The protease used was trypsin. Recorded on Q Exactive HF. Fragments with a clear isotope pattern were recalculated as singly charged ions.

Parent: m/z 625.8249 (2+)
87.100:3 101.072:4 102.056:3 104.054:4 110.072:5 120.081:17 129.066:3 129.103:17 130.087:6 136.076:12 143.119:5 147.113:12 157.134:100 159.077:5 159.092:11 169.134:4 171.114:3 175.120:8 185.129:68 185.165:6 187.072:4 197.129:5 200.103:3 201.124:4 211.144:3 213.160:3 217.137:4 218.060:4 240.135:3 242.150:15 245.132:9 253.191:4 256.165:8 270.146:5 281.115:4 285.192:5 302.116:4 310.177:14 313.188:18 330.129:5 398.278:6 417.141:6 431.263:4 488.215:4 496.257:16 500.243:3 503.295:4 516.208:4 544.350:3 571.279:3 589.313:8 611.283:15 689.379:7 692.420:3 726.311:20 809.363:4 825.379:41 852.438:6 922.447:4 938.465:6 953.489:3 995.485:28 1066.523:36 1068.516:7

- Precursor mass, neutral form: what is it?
  Subtract 1.00728 from the m/z and multiply the result by 2: 1249.635 Da.

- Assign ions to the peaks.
  y1+: 147.113
y2+: 310.177
y3+: 496.257
y4+: 611.283
y5+: 726.311
y6+: 825.379
y7+: 938.465
y8+: 995.485
y9+: 1066.523
b2+: 185.129
b3+: 256.165
b4+: 313.188
y1-H2O+: 129.103
y1-NH3+: 130.087
a2+: 157.134
a4+: 285.192
internal AG-CO: 101.072
internal AG: 129.066
internal GI-CO: 143.119
internal GI: 171.114
internal IV-CO: 185.165
internal IV: 213.160
internal LAG: 242.150
internal DW: 302.116
internal VDD: 330.129
internal DDW: 417.141
internal VDDW: 516.208
imm(Y): 136.076
imm(W): 159.092

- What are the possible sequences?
  - ALAGIVDDWYK, 99%

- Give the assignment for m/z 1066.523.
  You are looking at y9+ at m/z 1066.523, which corresponds to the last 9 residues (AGIVDDWYK), charge 1+.